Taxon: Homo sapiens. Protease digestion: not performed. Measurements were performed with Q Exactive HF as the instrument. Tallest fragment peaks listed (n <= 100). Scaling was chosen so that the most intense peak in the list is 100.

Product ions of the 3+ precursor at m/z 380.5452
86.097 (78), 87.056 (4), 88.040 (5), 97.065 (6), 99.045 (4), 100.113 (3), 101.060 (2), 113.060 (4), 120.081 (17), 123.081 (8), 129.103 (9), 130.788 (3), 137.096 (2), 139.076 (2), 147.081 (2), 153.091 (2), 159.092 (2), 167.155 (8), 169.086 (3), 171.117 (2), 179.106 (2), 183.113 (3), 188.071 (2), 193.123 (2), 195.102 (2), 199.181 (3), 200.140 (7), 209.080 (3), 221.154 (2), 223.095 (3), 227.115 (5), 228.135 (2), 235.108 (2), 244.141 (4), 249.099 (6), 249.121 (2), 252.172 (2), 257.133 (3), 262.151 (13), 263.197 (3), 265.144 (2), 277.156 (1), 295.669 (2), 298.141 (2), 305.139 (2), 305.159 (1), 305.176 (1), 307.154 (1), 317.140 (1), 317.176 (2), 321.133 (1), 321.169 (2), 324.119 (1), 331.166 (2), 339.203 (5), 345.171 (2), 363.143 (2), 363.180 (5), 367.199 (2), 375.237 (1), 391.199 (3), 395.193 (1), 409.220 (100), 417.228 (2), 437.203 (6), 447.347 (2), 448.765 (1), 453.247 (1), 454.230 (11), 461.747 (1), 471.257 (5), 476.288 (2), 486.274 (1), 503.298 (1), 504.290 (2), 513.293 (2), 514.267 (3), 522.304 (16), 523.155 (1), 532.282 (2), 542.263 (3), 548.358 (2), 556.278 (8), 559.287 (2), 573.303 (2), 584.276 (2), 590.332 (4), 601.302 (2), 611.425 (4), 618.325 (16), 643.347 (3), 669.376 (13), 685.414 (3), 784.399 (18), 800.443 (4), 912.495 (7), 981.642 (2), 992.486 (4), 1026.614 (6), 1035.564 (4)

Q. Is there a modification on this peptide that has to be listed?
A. No, none to report.

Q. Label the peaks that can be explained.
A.
y3+ +SRF	409.220
y4+ +I	522.304
y5+ +F	669.376
y6+ +D	784.399
y7+ +K	912.495
y8++ +L	513.293
b2+ +NL	228.135
b4+ +KD	471.257
b5+ +F	618.325
y2-NH3+	305.159
y4-H2O+	504.290
b3-NH3+	339.203
b4-H2O+	453.247
b4-NH3+	454.230
b5-NH3+	601.302
a1+	87.056
a2+	200.140
a5+	590.332
internal SR	244.141
internal KDF	391.199
immonium L/I	86.097
immonium D	88.040
immonium F	120.081

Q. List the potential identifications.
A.
* NLKDFISRF 99%

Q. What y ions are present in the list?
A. y3, y4, y5, y6, y7 and y8.

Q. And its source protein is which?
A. Glutathione S-transferase Mu 4 (GSTM4, Q03013), residues 180 to 188; it is shared, with other genes numbering 3.

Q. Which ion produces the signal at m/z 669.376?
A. m/z 669.376 is assigned as y5+, that is, the last 5 residues (FISRF), charge 1+.

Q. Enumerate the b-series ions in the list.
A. b2, b4 and b5.